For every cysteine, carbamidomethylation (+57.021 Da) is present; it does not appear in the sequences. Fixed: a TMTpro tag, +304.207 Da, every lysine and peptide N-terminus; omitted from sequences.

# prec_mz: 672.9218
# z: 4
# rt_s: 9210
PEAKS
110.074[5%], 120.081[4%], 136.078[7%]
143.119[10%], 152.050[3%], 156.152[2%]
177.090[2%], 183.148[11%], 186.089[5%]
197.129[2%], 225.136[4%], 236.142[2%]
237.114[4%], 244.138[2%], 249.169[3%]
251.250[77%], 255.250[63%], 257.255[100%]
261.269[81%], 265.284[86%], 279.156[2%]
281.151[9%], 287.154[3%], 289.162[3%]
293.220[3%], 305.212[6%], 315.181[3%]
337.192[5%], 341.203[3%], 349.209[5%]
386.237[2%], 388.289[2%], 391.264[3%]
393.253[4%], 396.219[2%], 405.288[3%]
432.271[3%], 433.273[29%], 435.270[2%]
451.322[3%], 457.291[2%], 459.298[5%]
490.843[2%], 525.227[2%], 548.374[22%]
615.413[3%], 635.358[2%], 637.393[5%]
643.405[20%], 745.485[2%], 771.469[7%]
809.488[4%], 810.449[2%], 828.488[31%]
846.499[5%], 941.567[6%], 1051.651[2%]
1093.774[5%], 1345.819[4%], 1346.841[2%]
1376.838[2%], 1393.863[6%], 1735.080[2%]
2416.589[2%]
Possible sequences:
* QPLQGILQLGQDLKPK (99%)
Mods: only the fixed ones | Elemental formula: C104[13C]21H213N25[15N]6O32 | Precursor mass error: +2.3 ppm | Explained intensity: 20% | Cleavages seen: 10 of 15 | Order not fixed by the main ion series: P2-L3, L7-L9, G10-D12
Ion assignments:
305.212  intact tag
433.273  b(1)
451.322  y(1)
490.843  y(3)^2
548.374  y(2)
615.413  a(3)
643.405  b(3)
771.469  b(4)
809.488  y(9)-NH3^2
828.488  b(5)
941.567  b(6)
1093.774  y(4)
1376.838  y(7)-NH3
1393.863  y(7)

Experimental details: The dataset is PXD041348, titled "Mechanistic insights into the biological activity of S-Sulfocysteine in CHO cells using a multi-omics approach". The biological material was derived from Cricetulus griseus. Sample details: run type: fraction series; strain: CHO-K1 GS; material: cells; extract: tryptic peptides, high pH reversed-phase fraction; fraction: fraction 4. The protein sample was treated with trypsin for digestion. Analysis was carried out on timsTOF Pro.